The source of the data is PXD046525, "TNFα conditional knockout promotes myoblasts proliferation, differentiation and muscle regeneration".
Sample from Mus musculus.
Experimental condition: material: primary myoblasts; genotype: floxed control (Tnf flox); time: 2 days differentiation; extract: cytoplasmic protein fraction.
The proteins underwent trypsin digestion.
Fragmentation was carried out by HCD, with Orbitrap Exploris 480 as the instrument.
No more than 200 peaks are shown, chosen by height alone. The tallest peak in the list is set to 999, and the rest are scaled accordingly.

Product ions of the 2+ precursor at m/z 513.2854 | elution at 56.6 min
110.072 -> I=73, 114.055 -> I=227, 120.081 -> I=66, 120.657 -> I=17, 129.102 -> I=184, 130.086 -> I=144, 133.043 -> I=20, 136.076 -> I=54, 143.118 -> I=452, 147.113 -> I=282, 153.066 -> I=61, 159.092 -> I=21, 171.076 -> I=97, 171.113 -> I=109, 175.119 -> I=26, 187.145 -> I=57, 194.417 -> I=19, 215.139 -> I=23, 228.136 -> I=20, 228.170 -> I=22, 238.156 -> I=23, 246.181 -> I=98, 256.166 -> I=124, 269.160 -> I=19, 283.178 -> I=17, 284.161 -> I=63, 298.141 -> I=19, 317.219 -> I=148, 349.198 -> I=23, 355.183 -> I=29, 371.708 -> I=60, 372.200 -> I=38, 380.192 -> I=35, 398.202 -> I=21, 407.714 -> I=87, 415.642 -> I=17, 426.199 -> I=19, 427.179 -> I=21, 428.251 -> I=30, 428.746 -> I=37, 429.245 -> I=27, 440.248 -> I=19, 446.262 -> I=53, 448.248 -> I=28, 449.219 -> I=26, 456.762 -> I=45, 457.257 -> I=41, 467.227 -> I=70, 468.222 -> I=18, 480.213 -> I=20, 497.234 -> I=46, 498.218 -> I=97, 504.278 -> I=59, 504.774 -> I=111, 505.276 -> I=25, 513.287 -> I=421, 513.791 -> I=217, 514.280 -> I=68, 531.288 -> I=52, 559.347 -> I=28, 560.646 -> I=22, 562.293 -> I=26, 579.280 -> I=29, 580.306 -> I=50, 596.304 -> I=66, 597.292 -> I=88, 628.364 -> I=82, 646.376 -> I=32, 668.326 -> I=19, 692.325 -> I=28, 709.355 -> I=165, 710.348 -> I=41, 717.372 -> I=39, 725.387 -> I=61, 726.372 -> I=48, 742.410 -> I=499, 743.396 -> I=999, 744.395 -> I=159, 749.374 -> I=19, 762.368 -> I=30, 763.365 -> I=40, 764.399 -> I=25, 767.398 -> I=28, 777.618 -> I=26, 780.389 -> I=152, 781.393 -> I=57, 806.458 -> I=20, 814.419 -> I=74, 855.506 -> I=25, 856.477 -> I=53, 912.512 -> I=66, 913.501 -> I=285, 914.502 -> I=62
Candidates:
#1 PPGQVTEAVK: confident
Monoisotopic mass: 1024.5553 Da
Explained intensity: 34%
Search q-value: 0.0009
Peptide ends: one end was not made by the enzyme
Residues the ladder does not order: P1-Q4, V5-T6
Ions assigned: 513.29 = precursor++; 147.11 = y1+; 513.79 = precursor++ iso1; 129.10 = y1-H2O+; 709.36 = b7+; 780.39 = b8+; 317.22 = y3+; 130.09 = y1-NH3+; 504.77 = precursor-NH3++; 246.18 = y2+; 407.71 = y8-NH3++; 628.36 = y6-H2O+; 814.42 = y8-NH3+; 504.28 = precursor-H2O++; 781.39 = b8+ iso1; 446.26 = y4+; 580.31 = b6+; 763.37 = b8-NH3+; 380.19 = b4+; 646.38 = y6+; 428.25 = y4-H2O+; 762.37 = b8-H2O+; 692.33 = b7-NH3+; 562.29 = b6-H2O+; 505.28 = precursor-NH3++ iso1; 228.17 = y2-H2O+